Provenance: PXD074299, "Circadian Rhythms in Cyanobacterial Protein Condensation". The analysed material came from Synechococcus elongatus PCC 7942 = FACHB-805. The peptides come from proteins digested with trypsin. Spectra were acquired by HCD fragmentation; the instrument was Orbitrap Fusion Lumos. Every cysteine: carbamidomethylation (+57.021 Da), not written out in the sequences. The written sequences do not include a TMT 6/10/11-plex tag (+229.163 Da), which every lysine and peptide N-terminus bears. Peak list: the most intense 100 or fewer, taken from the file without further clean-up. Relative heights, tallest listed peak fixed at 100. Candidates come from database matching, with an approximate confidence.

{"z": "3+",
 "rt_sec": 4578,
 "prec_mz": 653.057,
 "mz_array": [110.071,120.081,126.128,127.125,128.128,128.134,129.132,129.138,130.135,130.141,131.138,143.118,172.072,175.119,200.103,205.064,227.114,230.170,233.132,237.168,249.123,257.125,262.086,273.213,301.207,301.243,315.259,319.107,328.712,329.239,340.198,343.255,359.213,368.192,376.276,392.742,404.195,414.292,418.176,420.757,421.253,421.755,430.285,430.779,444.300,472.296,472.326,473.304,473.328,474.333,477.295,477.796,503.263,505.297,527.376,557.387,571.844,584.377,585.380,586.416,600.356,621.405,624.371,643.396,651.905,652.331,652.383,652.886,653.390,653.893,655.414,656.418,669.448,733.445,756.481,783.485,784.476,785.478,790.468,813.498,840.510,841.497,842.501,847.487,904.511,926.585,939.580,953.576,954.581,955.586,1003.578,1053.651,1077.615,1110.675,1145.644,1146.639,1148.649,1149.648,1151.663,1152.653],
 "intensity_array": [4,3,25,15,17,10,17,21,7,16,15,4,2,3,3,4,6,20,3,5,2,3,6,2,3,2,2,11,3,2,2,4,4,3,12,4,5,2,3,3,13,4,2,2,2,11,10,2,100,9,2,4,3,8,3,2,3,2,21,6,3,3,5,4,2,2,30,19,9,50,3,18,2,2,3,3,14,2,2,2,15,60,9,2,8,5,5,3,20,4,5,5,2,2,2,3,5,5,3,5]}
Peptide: ELIAQGIVGGGM(ox)IPK
Certainty: near certain, 99%
Chemical formula: C82[13C]8H155N19[15N]2O24S; Calculated monoisotopic mass: 1956.1484 Da; Matched intensity: 66%; Bond coverage: 14 of 14; Source protein: Acetylglutamate kinase (argB, Q6V1L5); Position in protein: 234-248; Protein's organism: Synechococcus elongatus; Residues the ladder does not order: none
Matched peaks: {"376.276": "y_1+", "473.328": "y_2+", "237.168": "y_2++", "586.416": "y_3+", "733.445": "y_4+", "790.468": "y_5+", "847.487": "y_6+", "904.511": "y_7+", "1003.578": "y_8+", "359.213": "b_1+", "472.296": "b_2+", "585.380": "b_3+", "656.418": "b_4+", "784.476": "b_5+", "841.497": "b_6+", "954.581": "b_7+", "1053.651": "b_8+", "1110.675": "b_9+", "669.448": "y_4-CH4SO+", "783.485": "y_6-CH4SO+", "840.510": "y_7-CH4SO+", "939.580": "y_8-CH4SO+", "444.300": "a_2+", "557.387": "a_3+", "756.481": "a_5+", "813.498": "a_6+", "926.585": "a_7+", "172.072": "GGG internal", "200.103": "AQ internal", "205.064": "GM(ox) internal", "257.125": "AQG internal", "262.086": "GGM(ox) internal", "319.107": "GGGM(ox) internal", "230.170": "whole tag", "126.128": "tag reporter", "127.125": "tag reporter", "128.128": "tag reporter", "128.134": "tag reporter", "129.132": "tag reporter", "129.138": "tag reporter", "130.135": "tag reporter", "130.141": "tag reporter", "131.138": "tag reporter", "473.304": "b_2+ 13C", "474.333": "y_2+ 13C", "785.478": "b_5+ 13C", "842.501": "b_6+ 13C", "955.586": "b_7+ 13C"}